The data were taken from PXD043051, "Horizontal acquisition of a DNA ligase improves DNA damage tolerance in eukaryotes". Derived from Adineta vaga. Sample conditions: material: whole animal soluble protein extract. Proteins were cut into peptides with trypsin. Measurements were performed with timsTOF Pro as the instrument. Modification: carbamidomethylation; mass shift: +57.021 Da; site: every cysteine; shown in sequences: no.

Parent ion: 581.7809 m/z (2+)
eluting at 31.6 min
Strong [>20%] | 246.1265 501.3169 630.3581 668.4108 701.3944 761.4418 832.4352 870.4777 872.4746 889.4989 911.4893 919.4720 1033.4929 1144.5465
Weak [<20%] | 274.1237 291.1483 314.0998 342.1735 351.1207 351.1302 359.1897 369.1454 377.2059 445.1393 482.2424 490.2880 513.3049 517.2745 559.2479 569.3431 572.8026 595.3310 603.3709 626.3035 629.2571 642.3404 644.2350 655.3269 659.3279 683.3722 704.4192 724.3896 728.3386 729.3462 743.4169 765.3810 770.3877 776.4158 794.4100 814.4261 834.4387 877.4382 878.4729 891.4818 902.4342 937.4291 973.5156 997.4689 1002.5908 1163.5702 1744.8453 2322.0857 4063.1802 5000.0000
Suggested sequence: QDSMAENLVR
Certainty: confident, 99%
Modified residues: none; Monoisotopic mass: 1161.5448 Da; Mass error: +2.1 ppm; Cleavages seen: 5 of 9; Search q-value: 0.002; Precursor neutral mass: 1161.547 Da
Fragment annotation:
b3-NH3: 314.0998
b4-NH3: 445.1393
y4: 501.3169
y5: 630.3581
b6-H2O: 644.2350
y6: 701.3944
y7-H2O: 814.4261
y7: 832.4352
y8-NH3: 902.4342
y8: 919.4720